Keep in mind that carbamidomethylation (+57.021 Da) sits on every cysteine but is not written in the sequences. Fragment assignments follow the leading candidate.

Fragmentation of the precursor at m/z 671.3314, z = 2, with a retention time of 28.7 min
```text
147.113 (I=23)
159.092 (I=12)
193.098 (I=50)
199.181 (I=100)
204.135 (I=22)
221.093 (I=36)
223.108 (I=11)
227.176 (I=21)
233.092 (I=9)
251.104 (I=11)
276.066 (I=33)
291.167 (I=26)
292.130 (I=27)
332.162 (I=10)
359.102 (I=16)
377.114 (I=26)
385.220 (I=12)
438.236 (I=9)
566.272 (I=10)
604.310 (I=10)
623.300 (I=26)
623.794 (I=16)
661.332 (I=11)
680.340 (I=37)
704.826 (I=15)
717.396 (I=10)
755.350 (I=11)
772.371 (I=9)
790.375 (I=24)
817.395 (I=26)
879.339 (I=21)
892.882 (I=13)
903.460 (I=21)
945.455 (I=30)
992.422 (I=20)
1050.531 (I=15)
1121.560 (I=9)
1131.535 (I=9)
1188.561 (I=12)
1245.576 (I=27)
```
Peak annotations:
147.113,y1 +K
385.220,y3 +HT
661.332,y5 +FE
790.375,y6 +E
903.460,y7 +I
1050.531,y8 +F
1121.560,y9 +A
221.093,b2 +GY
292.130,b3 +A
772.371,y6-H2O
193.098,a2
Call: GYAFIEFEHTK
Match confidence: 0.99
Other possibilities: n/a
Elemental formula: C64H88N14O18 | Theoretical neutral mass: 1340.6401 Da | Neutral mass: 1340.648 Da | Order not fixed by the main ion series: G1-Y2, F7-E8, H9-T10
Probable co-eluting peptide: IICDTYGGWGAHGGGAFSGK, charge 3, m/z 670.98; its peaks: y2 204.135, b2 227.176, y3 291.167, y4 438.236, y8 680.340, y9 817.395, y11 945.455, y12 1131.535, y13 1188.561, y14 1245.576

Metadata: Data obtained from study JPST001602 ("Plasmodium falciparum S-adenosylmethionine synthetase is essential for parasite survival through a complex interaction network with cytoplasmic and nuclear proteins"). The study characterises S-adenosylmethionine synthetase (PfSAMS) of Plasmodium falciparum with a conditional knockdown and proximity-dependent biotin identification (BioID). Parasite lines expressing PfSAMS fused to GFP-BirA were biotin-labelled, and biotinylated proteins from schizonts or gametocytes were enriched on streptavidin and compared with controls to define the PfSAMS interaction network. Sample details: organism: Plasmodium falciparum; strain: NF54; extract: streptavidin pull-down of biotinylated proteins; method: nanoLC-MS/MS Orbitrap Exploris 480 DDA positive mode. Digest: trypsin. These are HCD spectra.